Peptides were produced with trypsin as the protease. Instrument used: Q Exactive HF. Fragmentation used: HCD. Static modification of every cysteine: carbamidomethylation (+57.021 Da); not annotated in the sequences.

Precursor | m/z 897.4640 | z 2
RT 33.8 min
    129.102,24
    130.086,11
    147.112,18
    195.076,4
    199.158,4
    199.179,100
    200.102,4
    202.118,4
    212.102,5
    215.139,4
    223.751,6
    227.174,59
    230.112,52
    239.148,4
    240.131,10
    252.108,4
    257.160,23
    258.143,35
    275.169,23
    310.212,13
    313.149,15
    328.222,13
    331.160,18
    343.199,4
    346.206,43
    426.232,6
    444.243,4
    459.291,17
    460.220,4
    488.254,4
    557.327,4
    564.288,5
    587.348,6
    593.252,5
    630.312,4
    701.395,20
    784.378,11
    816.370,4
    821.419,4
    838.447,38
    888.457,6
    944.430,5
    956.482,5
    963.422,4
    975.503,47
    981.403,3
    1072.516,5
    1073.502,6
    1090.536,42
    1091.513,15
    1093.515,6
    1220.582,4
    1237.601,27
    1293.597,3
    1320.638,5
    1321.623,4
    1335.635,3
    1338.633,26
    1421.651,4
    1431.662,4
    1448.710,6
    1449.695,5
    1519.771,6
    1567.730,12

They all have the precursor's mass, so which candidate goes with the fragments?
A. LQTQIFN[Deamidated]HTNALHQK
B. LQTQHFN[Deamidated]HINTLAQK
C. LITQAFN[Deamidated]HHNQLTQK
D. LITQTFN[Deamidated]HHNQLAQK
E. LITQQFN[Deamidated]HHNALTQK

LITQTFN[Deamidated]HHNQLAQK, choice D.

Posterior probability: 99%
Annotated peaks: y1-H2O at 129.102, y1-NH3 at 130.086, y1 at 147.112, a2 at 199.179, int AQ at 200.102, int TQ-CO at 202.118, int TQ-H2O at 212.102, int IT at 215.139, b2 at 227.174, int TQ at 230.112, int HN at 252.108, y2-H2O at 257.160, y2-NH3 at 258.143, y2 at 275.169, b3-H2O at 310.212, int TQT-H2O at 313.149, b3 at 328.222, int TQT at 331.160, y3 at 346.206, int ITQT at 444.243, y4 at 459.291, y8(2+) at 488.254, b5 at 557.327, y5 at 587.348, y6 at 701.395, y13(2+) at 784.378, y7-NH3 at 821.419, y7 at 838.447, precursor-H2O(2+) at 888.457, b8 at 956.482, y8 at 975.503, y9-NH3 at 1073.502, y9 at 1090.536, y10-NH3 at 1220.582, y10 at 1237.601, y11-H2O at 1320.638, y11-NH3 at 1321.623, b11 at 1335.635, y11 at 1338.633, b12 at 1448.710, y12-NH3 at 1449.695, b13 at 1519.771